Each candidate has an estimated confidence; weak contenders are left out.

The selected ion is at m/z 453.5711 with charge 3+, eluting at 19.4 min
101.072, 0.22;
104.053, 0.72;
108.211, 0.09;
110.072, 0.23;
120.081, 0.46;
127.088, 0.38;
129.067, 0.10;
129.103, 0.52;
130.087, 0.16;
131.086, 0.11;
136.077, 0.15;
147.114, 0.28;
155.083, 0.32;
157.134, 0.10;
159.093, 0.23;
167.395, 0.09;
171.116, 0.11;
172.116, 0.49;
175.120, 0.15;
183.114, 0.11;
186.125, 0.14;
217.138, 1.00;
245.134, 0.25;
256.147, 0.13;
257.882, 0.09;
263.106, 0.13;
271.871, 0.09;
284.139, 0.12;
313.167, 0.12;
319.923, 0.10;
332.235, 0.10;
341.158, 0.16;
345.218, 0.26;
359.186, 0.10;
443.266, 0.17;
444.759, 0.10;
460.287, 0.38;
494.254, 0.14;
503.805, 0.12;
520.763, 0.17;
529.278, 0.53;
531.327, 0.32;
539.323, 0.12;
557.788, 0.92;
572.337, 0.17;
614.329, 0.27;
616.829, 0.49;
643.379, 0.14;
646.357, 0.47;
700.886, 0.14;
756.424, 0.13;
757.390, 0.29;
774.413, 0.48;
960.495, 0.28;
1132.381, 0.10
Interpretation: MLGPWQDAQGKK (0.99)
Modifications: none
Molecular formula: C60H95N17O17S
Error: +7.5 ppm
Explained intensity: 64%
From protein: Riboflavin synthase (C3Y92_18085, A0A4P6HP47)
Position in protein: 192-203
Precursor neutral mass: 1357.691 Da
Order not fixed by the main ion series: G10-K11
Annotated peaks: imm(Q) at 101.072, imm(M) at 104.053, GP-CO internal at 127.088, y1-H2O at 129.103, y1-NH3 at 130.087, y1 at 147.114, GP internal at 155.083, imm(W) at 159.093, LG internal at 171.116, GK internal at 186.125, a2 at 217.138, b2 at 245.134, b3-H2O at 284.139, y3 at 332.235, y4-NH3 at 443.266, y4 at 460.287, y9-NH3++ at 520.763, y9++ at 529.278, y5 at 531.327, y10++ at 557.788, y11++ at 614.329, y6 at 646.357, y7-NH3 at 757.390, y7 at 774.413, y8 at 960.495

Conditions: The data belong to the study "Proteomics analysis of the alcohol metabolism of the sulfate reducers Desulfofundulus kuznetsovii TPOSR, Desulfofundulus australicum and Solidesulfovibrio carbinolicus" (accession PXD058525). Sample details: material: cells; genotype: wild type; treatment: electron donor: ethanol; dose: 20 mM; medium: sulfate basal medium with cobalt and vitamin B12; time: mid-exponential phase. The peptides result from digestion with trypsin. Note that the data were acquired on Orbitrap Exploris 480 with HCD fragmentation.